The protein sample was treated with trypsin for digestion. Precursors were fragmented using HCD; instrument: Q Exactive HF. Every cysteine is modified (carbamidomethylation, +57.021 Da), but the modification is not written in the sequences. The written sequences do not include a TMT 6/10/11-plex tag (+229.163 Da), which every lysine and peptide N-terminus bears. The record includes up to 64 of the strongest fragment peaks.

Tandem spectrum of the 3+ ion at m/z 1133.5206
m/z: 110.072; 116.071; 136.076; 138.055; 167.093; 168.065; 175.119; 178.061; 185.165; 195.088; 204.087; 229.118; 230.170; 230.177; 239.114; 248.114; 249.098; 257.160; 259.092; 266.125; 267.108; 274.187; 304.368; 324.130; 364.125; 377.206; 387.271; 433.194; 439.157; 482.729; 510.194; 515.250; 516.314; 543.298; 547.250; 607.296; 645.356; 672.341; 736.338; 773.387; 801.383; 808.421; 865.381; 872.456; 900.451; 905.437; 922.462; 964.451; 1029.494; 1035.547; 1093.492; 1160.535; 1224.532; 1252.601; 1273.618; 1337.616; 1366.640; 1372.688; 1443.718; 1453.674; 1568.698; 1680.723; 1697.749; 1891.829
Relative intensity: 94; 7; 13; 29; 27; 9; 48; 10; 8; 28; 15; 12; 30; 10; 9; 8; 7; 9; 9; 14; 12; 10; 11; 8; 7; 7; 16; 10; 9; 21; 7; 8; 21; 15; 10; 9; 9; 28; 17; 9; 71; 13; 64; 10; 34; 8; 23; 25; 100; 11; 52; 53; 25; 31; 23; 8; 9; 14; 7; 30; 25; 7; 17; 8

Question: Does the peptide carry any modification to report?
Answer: Yes, record oxidation on M1.

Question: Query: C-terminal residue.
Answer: R, that is, arginine.

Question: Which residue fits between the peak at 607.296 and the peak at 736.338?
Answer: The interval measures 129.042 and matches glutamate (E), residue mass 129.043.

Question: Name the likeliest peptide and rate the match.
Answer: M(ox)TEEEVEMLVAGHEDSNGCINYEELVR (0.99)

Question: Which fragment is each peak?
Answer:
- 1029.494: b7-CH4SO
- 110.072: H immonium
- 801.383: b5-CH4SO
- 865.381: b5
- 1160.535: b8-CH4SO
- 1093.492: b7
- 175.119: y1
- 900.451: b6-CH4SO
- 1252.601: y10
- 1453.674: y12
- 230.170: tag ion
- 195.088: int(GH)
- 672.341: b4-CH4SO
- 167.093: int(GH-CO)
- 964.451: b6
- 1224.532: b8
- 1568.698: y13
- 1273.618: b9-CH4SO
- 922.462: y7
- 516.314: y4
- 736.338: b4
- 1697.749: y14
- 387.271: y3
- 543.298: b3-CH4SO
- 266.125: int(AGH)
- 1372.688: b10-CH4SO
- 136.076: Y immonium
- 808.421: y6
- 229.118: int(EV)
- 267.108: int(HE)
- 1035.547: y8
- 274.187: y2
- 1366.640: y11
- 607.296: b3
- 645.356: y5
- 257.160: y2-NH3
- 259.092: int(EE)
- 439.157: int(GHED)
- 239.114: int(HE-CO)
- 1891.829: y16
- 905.437: y7-NH3
- 324.130: int(GHE)
- 1337.616: b9
- 1680.723: y14-NH3
- 377.206: b1
- 1443.718: b11-CH4SO
- 249.098: int(HE-H2O)

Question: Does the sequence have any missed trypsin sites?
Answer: No missed cleavages.